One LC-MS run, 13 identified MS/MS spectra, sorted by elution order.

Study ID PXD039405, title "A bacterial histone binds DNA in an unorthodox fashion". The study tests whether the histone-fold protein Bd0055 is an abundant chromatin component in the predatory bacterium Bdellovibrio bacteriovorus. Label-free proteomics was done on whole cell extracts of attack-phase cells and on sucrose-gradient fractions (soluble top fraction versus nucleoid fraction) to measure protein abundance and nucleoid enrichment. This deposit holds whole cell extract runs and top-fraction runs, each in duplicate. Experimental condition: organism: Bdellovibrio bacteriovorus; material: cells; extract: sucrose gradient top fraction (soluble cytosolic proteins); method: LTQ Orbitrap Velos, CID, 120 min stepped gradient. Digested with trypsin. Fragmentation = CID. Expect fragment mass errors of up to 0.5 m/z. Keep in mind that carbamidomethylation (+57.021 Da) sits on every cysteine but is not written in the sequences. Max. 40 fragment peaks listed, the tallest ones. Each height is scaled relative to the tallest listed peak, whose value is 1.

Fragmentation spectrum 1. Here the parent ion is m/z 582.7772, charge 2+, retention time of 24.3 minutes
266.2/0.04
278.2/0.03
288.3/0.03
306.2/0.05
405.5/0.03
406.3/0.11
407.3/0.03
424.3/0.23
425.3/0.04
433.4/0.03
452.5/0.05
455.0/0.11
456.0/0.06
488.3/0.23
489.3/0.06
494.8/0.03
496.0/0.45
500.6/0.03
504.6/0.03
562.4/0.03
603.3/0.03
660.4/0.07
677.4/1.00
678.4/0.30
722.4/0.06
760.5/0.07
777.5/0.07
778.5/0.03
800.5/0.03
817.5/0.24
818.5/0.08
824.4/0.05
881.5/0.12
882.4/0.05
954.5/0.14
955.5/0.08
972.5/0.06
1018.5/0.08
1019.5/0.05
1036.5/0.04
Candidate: RLYEDM(ox)GHK
Confidence: 99%
Mods: oxidation on M6; Calculated monoisotopic mass: 1163.5393 Da; Bonds covered: 6 of 8; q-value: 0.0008
Labelled peaks:
y2-18	266.2
a3	405.5
b3	433.4
y4	488.3
y4 iso1	489.3
y8-18(2+)	496.0
b4	562.4
y5	603.3
b5-17	660.4
b5	677.4
b5 iso1	678.4
b6	824.4
b7	881.5
b7 iso1	882.4
b8	1018.5
b8 iso1	1019.5

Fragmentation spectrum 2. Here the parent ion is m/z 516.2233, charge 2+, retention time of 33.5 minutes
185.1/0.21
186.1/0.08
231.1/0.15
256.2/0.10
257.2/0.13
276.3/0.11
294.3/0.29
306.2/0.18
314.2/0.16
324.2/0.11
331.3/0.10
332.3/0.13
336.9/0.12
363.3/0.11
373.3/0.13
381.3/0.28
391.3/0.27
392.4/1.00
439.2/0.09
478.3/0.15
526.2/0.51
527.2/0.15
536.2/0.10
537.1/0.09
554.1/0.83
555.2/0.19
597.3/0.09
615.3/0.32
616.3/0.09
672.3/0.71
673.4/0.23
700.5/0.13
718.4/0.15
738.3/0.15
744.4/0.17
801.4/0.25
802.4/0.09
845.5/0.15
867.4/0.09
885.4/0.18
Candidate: DDEGHPSFK
Confidence: 99%
Mods: none; Calculated monoisotopic mass: 1030.4356 Da; Bonds covered: 7 of 8; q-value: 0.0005
Labelled peaks:
b2	231.1
y2-18	276.3
y2	294.3
y6(2+)	336.9
y3	381.3
y7-18(2+)	392.4
y4	478.3
a5	526.2
b5-18	536.2
b5	554.1
b5 iso1	555.2
y5-18	597.3
y5	615.3
y5 iso1	616.3
y6	672.3
y6 iso1	673.4
b7	738.3
y7	801.4
y7 iso1	802.4
b8-18	867.4
b8	885.4

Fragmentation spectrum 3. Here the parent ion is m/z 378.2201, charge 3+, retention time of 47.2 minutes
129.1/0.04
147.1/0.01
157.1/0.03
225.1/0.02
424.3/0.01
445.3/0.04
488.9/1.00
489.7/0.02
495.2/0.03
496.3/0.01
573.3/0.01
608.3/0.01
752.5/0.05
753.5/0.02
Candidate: GVSHPPINALK
Confidence: 90%
Mods: none; Calculated monoisotopic mass: 1131.6400 Da; Bonds covered: 2 of 10; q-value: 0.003
Labelled peaks:
b2	157.1
y9(2+)	488.9
y7	752.5
y7 iso1	753.5

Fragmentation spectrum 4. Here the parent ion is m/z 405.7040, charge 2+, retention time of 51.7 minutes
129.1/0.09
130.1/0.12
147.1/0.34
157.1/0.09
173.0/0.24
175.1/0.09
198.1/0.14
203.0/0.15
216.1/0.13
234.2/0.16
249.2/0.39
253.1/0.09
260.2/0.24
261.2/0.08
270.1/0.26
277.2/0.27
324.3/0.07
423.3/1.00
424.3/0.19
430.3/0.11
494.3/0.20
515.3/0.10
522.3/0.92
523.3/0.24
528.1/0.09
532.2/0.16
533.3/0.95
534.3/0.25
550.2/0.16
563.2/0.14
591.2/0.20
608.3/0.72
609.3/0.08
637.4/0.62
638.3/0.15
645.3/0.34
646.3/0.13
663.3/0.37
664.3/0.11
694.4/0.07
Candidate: SDNIFSK
Confidence: 99%
Mods: none; Calculated monoisotopic mass: 809.3919 Da; Bonds covered: 5 of 6; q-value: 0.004
Labelled peaks:
y1-18	129.1
y1-17	130.1
y1	147.1
a2	175.1
b2	203.0
y2-18	216.1
y2	234.2
b4	430.3
y4	494.3
y5	608.3
y5 iso1	609.3

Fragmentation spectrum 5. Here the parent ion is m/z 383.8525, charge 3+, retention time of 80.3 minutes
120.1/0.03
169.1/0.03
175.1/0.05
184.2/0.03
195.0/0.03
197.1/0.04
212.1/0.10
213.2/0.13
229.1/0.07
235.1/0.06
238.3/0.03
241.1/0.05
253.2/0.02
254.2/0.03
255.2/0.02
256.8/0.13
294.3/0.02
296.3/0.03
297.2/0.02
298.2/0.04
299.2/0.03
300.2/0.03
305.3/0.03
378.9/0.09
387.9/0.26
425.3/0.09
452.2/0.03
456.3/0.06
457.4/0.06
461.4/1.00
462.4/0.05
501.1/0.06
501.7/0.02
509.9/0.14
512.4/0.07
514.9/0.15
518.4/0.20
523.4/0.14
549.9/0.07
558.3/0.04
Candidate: NNFDFSHLR
Confidence: 99%
Mods: none; Calculated monoisotopic mass: 1148.5363 Da; Bonds covered: 6 of 8; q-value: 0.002
Labelled peaks:
imm(F)	120.1
y1	175.1
b2-17	212.1
y3(2+)	213.2
b2	229.1
y4(2+)	256.8
y6-18(2+)	378.9
y6(2+)	387.9
y3	425.3
y7(2+)	461.4
y4	512.4
y8(2+)	518.4

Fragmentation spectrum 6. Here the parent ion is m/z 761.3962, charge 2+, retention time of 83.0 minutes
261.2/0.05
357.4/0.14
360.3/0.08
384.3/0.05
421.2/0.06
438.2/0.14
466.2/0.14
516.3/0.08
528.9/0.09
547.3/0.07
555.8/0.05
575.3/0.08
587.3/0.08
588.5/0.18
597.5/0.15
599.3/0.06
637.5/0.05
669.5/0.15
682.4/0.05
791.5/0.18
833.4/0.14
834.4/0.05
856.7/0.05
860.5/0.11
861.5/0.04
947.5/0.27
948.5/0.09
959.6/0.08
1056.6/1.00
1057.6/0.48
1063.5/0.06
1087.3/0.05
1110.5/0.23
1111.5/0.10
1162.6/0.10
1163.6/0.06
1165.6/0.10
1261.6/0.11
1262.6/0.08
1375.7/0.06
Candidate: DVNHPVCLAGVVGGK
Confidence: 99%
Mods: only the fixed ones; Calculated monoisotopic mass: 1520.7769 Da; Bonds covered: 10 of 14; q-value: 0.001
Labelled peaks:
y3	261.2
y4	360.3
a4	438.2
b4	466.2
y6	516.3
y11(2+)	528.9
y7	587.3
y12(2+)	597.5
y8-18	682.4
y9	860.5
y9 iso1	861.5
y10	959.6
y11	1056.6
y11 iso1	1057.6
b10	1063.5
b11	1162.6
b11 iso1	1163.6
b12	1261.6
b12 iso1	1262.6
b14	1375.7

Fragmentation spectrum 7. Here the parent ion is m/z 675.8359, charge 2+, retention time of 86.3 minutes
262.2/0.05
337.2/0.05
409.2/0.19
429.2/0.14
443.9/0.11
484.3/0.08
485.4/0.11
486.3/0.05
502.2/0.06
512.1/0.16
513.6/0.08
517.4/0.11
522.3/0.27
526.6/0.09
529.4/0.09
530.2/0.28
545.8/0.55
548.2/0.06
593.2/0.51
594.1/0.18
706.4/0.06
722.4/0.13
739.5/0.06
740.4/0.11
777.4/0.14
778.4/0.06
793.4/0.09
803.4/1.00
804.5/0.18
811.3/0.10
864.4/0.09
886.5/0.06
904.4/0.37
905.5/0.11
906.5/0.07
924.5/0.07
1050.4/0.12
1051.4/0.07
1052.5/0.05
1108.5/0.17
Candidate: EIGM(ox)TPLALM(ox)DK
Confidence: 99%
Mods: oxidation on M4 and oxidation on M10; Calculated monoisotopic mass: 1349.6571 Da; Bonds covered: 8 of 11; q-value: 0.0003
Labelled peaks:
y2	262.2
y3	409.2
b4-18	429.2
y8-18(2+)	443.9
y9-18(2+)	517.4
y4	522.3
b5-18	530.2
y10-18(2+)	545.8
b5	548.2
y5	593.2
y5 iso1	594.1
y6	706.4
b7-18	740.4
y7	803.4
y7 iso1	804.5
b8-18	811.3
y8-18	886.5
y8	904.4
y8 iso1	905.5
b9-18	924.5
y10	1108.5

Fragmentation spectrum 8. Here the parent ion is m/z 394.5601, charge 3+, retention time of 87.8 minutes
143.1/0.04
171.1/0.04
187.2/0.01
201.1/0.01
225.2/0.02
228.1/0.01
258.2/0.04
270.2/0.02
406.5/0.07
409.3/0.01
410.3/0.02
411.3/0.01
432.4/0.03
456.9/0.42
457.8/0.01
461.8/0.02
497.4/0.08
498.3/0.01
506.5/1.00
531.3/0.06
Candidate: GLVTSLIEHGR
Confidence: 90%
Mods: none; Calculated monoisotopic mass: 1180.6564 Da; Bonds covered: 3 of 10; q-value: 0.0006
Labelled peaks:
a2	143.1
b2	171.1
y7(2+)	406.5
y8(2+)	456.9
y9-18(2+)	497.4
y9(2+)	506.5

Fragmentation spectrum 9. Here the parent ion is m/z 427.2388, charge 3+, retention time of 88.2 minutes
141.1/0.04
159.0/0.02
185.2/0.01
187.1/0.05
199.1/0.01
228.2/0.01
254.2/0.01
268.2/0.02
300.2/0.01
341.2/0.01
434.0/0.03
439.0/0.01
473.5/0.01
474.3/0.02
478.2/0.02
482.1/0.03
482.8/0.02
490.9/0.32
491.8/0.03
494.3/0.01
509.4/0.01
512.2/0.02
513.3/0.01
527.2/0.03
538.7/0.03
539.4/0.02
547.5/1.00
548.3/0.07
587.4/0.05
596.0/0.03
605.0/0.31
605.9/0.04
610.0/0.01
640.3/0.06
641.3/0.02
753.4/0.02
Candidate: ADINLLQDHLK
Confidence: 99%
Mods: none; Calculated monoisotopic mass: 1278.6932 Da; Bonds covered: 5 of 10; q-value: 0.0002
Labelled peaks:
b2	187.1
y8(2+)	490.9
y4	512.2
b5	527.2
y9(2+)	547.5
y10(2+)	605.0

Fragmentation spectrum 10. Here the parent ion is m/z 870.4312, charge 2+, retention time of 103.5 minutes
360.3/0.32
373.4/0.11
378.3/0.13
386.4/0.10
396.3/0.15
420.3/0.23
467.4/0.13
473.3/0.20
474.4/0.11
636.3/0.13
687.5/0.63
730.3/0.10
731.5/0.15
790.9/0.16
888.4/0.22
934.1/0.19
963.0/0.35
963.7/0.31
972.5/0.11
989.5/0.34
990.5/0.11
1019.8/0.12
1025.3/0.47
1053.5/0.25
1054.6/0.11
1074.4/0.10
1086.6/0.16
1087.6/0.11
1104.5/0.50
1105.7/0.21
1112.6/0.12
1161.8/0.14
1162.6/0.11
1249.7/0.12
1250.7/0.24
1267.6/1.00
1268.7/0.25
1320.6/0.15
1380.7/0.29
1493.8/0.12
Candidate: M(ox)VLIYDTNSPAVNMR
Confidence: 90%
Mods: oxidation on M1; Calculated monoisotopic mass: 1738.8382 Da; Bonds covered: 8 of 14; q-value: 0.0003
Labelled peaks:
b3	360.3
y3	420.3
b4	473.3
b5	636.3
y6	687.5
y8	888.4
y9-17	972.5
y9	989.5
y9 iso1	990.5
b9	1053.5
b9 iso1	1054.6
y10-18	1086.6
y10	1104.5
y10 iso1	1105.7
y11-18	1249.7
y11-17	1250.7
y11	1267.6
y11 iso1	1268.7
b12	1320.6
y12	1380.7
y13	1493.8

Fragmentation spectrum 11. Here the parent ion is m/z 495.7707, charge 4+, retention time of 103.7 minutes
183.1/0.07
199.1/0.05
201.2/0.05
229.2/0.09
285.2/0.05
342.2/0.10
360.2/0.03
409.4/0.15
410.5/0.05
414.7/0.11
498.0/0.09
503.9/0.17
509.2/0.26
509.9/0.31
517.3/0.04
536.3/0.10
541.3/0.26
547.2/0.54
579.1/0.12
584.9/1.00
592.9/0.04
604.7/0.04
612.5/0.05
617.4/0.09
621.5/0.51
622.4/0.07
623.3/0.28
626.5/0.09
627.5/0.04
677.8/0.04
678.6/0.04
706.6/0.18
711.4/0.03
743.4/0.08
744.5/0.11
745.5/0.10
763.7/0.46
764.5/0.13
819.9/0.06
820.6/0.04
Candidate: LDLINGIGIHLMGHSHPR
Confidence: 99%
Mods: none; Calculated monoisotopic mass: 1979.0523 Da; Bonds covered: 10 of 17; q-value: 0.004
Labelled peaks:
a2	201.2
b2	229.2
b3	342.2
y3	409.4
y3 iso1	410.5
y11(3+)	414.7
y9(2+)	536.3
y15(3+)	547.2
y16(3+)	584.9
y10(2+)	592.9
y11-18(2+)	612.5
y11(2+)	621.5
y17(3+)	623.3
b6	626.5
b6 iso1	627.5
y12(2+)	677.8
y13(2+)	706.6
y14(2+)	763.7
y15(2+)	819.9

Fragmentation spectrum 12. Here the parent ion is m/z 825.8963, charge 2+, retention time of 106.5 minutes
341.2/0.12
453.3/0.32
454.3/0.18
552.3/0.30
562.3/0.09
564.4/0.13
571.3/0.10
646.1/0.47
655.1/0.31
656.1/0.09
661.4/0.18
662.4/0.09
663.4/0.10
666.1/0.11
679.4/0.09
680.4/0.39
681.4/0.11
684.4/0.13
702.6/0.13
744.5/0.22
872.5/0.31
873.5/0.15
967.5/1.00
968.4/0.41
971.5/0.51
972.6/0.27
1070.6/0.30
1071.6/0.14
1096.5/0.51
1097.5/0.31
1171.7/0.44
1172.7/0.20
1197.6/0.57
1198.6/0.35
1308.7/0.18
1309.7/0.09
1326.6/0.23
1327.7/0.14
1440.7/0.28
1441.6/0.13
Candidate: LPNETEWTQVYDR
Confidence: 90%
Mods: none; Calculated monoisotopic mass: 1649.7686 Da; Bonds covered: 8 of 12; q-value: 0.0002
Labelled peaks:
y3	453.3
b4	454.3
y4	552.3
y5-17	663.4
y5	680.4
y5 iso1	681.4
b6	684.4
y7	967.5
y7 iso1	968.4
b8	971.5
b8 iso1	972.6
y8	1096.5
y8 iso1	1097.5
y9	1197.6
y10-18	1308.7
y10-18 iso1	1309.7
y10	1326.6
y10 iso1	1327.7
y11	1440.7
y11 iso1	1441.6

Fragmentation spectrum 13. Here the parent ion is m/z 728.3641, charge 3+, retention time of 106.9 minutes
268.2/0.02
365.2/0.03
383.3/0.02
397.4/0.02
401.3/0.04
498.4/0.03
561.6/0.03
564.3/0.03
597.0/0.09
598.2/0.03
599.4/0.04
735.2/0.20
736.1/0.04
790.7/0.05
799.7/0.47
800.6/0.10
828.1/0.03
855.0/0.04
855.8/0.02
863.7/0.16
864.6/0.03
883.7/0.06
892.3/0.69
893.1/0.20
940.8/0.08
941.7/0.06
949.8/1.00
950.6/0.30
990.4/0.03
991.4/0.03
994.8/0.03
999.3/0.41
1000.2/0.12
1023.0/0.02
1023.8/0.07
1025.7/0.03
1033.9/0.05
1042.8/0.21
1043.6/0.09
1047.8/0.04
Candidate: VSVDGQEFEATAFVTSPSRR
Confidence: 90%
Mods: none; Calculated monoisotopic mass: 2182.0655 Da; Bonds covered: 9 of 19; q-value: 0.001
Labelled peaks:
b3-18	268.2
b4-18	383.3
y4-17	498.4
y10(2+)	561.6
y11(2+)	597.0
y13(2+)	735.2
y14(2+)	799.7
y15(2+)	863.7
y16(2+)	892.3
y17-18(2+) or y17-17(2+)	940.8
y17(2+)	949.8
y18(2+)	999.3
y19(2+)	1042.8